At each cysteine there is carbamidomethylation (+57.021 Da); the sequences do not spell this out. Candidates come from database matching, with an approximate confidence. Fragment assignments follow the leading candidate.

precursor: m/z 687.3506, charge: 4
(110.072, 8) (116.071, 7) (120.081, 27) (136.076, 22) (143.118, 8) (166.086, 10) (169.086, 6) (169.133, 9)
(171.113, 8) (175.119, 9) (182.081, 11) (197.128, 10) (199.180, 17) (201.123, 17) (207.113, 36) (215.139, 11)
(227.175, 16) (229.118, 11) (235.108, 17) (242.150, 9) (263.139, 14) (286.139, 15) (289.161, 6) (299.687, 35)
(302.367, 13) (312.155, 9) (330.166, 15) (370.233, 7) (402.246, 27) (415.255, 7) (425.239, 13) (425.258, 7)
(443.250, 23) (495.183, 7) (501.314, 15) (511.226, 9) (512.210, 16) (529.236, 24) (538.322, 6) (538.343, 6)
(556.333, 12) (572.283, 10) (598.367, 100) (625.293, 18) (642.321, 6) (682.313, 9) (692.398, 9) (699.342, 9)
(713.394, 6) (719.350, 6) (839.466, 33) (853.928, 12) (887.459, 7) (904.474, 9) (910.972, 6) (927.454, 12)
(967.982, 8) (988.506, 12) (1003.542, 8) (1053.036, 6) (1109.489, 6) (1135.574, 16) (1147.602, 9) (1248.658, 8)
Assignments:
175.12 y1
289.16 y2
402.25 y3
501.31 y4
598.37 y5
299.69 y5++
713.39 y6
887.46 y8
988.51 y9
1135.57 y10
1248.66 y11
853.93 y15++
967.98 y17++
1053.04 y19++
529.24 b5
642.32 b6
699.34 b7
927.45 b9
511.23 b5-H2O
512.21 b5-NH3
625.29 b6-NH3
682.31 b7-NH3
143.12 IG-CO internal
169.13 PV-CO internal
171.11 IG internal
197.13 PV internal
201.12 LD-CO internal
229.12 LD internal
286.14 GLD internal
312.16 DPV internal
425.24 DPVI internal
110.07 immonium H
120.08 immonium F
136.08 immonium Y
Proposed peptides:
  QATNNIGLDIGYTHLFTSSDPVINR (0.99)
Mods: none | Elemental formula: C120H188N34O40 | Precursor error: +0.4 ppm | Backbone bonds with an ion: 16 of 24 | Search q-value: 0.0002 | Peptide ends: one end was not made by the enzyme

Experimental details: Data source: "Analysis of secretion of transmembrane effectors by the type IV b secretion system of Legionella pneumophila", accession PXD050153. Sample species: Legionella pneumophila. Enzyme: trypsin. Acquisition: HCD on Q Exactive.